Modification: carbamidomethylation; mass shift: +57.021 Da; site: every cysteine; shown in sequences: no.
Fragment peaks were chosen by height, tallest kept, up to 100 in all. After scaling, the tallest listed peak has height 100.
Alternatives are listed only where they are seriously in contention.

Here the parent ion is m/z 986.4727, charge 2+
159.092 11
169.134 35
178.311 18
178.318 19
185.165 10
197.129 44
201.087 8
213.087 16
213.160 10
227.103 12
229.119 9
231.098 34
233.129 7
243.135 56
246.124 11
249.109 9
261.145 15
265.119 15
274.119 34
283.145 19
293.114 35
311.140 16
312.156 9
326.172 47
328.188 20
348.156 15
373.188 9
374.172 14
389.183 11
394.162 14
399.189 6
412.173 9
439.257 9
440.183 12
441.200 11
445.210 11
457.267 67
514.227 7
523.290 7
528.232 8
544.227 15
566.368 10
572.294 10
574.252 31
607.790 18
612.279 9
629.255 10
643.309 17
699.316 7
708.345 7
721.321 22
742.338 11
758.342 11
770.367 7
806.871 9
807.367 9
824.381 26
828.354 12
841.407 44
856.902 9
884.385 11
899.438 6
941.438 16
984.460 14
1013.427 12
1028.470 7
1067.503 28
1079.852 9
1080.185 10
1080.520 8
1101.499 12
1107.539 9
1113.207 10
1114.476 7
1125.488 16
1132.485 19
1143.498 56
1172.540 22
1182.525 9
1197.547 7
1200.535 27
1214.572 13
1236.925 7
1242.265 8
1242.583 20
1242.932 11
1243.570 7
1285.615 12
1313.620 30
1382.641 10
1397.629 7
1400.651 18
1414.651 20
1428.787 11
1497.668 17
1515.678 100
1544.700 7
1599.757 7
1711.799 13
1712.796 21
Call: SWVPHTFESELSDPVEL - 0.99
PTMs: none
Elemental formula: C90H130N20O30
Monoisotopic mass: 1970.9262 Da
Mass error: +2.4 ppm
Share of listed intensity explained: 38%
Protein match: Alpha-1B-glycoprotein (A1BG, P04217)
Position in protein: 474-490
Peptide ends: one end was not made by the enzyme
Matched peaks: 159.092 is Imm-W | 243.135 is y2-H2O | 246.124 is a2 | 261.145 is y2 | 274.119 is b2 | 312.156 is internal DPV | 326.172 is internal PVE | 373.188 is b3 | 399.189 is internal SDPV | 439.257 is y4-H2O | 441.200 is internal DPVE | 457.267 is y4 | 572.294 is y5 | 612.279 is internal PHTFE | 699.316 is internal PHTFES | 708.345 is b6 | 758.342 is b13^2 | 806.871 is b14^2 | 807.367 is b14^2 M+1 | 984.460 is b8 | 1172.540 is a10 | 1182.525 is b10-H2O | 1200.535 is b10 | 1313.620 is b11 | 1382.641 is b12-H2O | 1400.651 is b12 | 1497.668 is b13-H2O | 1515.678 is b13 | 1599.757 is y14 | 1711.799 is b15 | 1712.796 is b15 M+1

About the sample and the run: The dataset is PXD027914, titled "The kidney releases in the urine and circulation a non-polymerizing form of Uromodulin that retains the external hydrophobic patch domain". The sample under study is from Homo sapiens. The sample: method: Orbitrap Fusion Lumos, trypsin digest, EThcD. Enzyme used for proteolysis: trypsin. For these spectra the fragmentation method was HCD.